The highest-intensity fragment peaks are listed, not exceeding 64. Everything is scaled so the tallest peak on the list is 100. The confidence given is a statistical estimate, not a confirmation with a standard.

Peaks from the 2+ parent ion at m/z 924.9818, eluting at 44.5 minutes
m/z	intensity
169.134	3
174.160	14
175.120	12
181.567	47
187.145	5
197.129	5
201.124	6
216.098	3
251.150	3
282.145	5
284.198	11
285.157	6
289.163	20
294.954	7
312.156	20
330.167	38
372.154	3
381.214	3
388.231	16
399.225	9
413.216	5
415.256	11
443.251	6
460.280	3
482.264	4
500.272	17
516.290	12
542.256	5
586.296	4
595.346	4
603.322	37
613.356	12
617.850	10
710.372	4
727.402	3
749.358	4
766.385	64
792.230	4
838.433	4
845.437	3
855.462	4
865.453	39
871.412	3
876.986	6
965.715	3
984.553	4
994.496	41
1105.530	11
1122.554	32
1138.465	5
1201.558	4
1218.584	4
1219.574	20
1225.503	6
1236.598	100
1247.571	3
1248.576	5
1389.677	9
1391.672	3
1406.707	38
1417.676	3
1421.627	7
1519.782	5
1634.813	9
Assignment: LTDLK[+42.0106]NQEVYSQVNR
Confidence: almost certain
PTMs: acetylation on K5
Monoisotopic mass: 1847.9377 Da
Error: +6.1 ppm
Explained intensity: 80%
Bond coverage: 13 of 14
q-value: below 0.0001
Protein match: Sporulation protein RMD1 (RMD1, Q03441)
Residues: 92-106
Species: Saccharomyces cerevisiae
Order taken from the database: L1-T2
Annotation: 1236.598 (y10), 766.385 (y6), 994.496 (y8), 865.453 (y7), 330.167 (b3), 1406.707 (y11), 603.322 (y5), 1122.554 (y9), 312.156 (b3-18), 289.163 (y2), 1219.574 (y10-17), 500.272 (internal TDLK[+42.0106]), 388.231 (y3), 516.290 (y4), 175.120 (y1), 613.356 (b5), 415.256 (a4), 1105.530 (y9-17), 284.198 (internal LK[+42.0106]), 1389.677 (y11-17), 1634.813 (y13), 399.225 (internal DLK[+42.0106]), 285.157 (internal K[+42.0106]N), 443.251 (b4), 1519.782 (y12), 187.145 (a2), 197.129 (b2-18), 413.216 (internal K[+42.0106]NQ), 542.256 (internal K[+42.0106]NQE), 595.346 (b5-18), 586.296 (y5-17), 1218.584 (y10-18), 749.358 (y6-17), 855.462 (b7), 838.433 (b7-17), 710.372 (b6-17), 727.402 (b6), 372.154 (internal NQE), 216.098 (internal SQ)

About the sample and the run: Species: Saccharomyces cerevisiae. Sample details: material: cells; medium: medium lacking leucine and uracil. For digestion, trypsin was used. Instrument used: Orbitrap Eclipse. Fragmentation used: HCD.